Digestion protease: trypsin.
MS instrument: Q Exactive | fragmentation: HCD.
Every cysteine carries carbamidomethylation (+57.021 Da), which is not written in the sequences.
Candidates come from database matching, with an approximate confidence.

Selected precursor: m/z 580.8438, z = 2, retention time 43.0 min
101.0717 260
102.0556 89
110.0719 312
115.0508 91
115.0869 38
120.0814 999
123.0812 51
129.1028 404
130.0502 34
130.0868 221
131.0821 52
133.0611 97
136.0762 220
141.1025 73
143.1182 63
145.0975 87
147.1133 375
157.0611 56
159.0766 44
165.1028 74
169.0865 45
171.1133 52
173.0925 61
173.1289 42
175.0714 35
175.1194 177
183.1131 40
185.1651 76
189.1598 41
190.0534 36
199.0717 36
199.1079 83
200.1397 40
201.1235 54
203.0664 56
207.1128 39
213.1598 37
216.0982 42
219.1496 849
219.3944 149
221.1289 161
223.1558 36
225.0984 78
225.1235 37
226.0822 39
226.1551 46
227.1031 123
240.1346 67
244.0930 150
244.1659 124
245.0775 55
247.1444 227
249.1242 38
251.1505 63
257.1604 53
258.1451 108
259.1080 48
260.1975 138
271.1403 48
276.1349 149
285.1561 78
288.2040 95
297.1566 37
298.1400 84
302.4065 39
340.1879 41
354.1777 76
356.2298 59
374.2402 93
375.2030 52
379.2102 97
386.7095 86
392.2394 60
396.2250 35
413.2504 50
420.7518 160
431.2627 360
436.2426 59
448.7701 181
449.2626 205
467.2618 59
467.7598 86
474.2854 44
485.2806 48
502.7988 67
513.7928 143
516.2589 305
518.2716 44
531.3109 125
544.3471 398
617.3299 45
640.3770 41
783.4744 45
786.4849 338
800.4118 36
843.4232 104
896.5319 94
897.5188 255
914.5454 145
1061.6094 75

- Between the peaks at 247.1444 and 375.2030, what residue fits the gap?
  The residue mass of glutamine (Q) is 128.0586, which matches the gap of 128.0586.

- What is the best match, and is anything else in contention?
  VFQK(+114.04)LGNLK, confident

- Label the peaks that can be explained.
  147.1133 (y1); 260.1975 (y2); 374.2402 (y3); 431.2627 (y4); 544.3471 (y5); 786.4849 (y6); 914.5454 (y7); 1061.6094 (y8); 531.3109 (y8^2); 247.1444 (b2); 375.2030 (b3); 129.1028 (y1-18); 130.0868 (y1-17); 356.2298 (y3-18); 413.2504 (y4-18); 897.5188 (y7-17); 449.2626 (y7-17^2); 219.1496 (a2); 143.1182 (LG-28 internal); 171.1133 (LG internal); 276.1349 (FQ internal); 285.1561 (LGN internal); 518.2716 (FQK(+114.04) internal); 101.0717 (immonium Q); 120.0814 (immonium F)

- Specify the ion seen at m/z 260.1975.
  m/z 260.1975 = y2; the last 2 residues (LK), charge 1+.

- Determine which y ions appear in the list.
  y1, y2, y3, y4, y5, y6, y7 and y8.

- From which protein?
  Outer kinetochore KNL1 complex subunit ZWINT (ZWINT, O95229), residues 188 to 196.